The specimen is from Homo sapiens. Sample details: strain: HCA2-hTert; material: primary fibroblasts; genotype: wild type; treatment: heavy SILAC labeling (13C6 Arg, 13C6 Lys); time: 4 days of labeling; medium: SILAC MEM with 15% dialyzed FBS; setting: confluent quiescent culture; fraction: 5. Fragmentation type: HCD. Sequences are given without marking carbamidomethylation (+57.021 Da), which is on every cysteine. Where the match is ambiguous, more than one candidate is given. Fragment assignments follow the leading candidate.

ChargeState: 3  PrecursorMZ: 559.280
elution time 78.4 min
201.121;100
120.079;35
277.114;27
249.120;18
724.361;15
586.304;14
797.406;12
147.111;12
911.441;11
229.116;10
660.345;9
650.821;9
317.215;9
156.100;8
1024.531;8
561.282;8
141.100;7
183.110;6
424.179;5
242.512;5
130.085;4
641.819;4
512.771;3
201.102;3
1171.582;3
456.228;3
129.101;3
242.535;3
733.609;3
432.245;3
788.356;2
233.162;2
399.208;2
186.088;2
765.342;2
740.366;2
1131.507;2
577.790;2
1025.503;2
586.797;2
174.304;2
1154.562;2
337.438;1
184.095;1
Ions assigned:
y_1 147.111
y_3 317.215
y_4 432.245
y_5 561.282
y_6 660.345
y_7 797.406
y_7²⁺ 399.208
y_8 911.441
y_8²⁺ 456.228
y_9 1024.531
y_9²⁺ 512.771
y_10²⁺ 586.304
y_11²⁺ 650.821
y_12²⁺ 724.361
b_2 229.116
y_1-H2O 129.101
y_1-NH3 130.085
y_10-NH3 1154.562
y_10-NH3²⁺ 577.790
y_11-H2O²⁺ 641.819
a_2 201.121
internal-FE-CO 249.120
internal-FE 277.114
internal-FEF 424.179
F immonium 120.079
ID: DIFEFLNHVEDGLK (high)
PTMs: none; Calculated mass: 1674.8253 Da; Backbone bonds with an ion: 11 of 13; Protein match: Cullin-associated NEDD8-dissociated protein 1 (CAND1, Q86VP6); Protein positions: 1101-1114; Order not shown by the fragments: D1-I2, G12-L13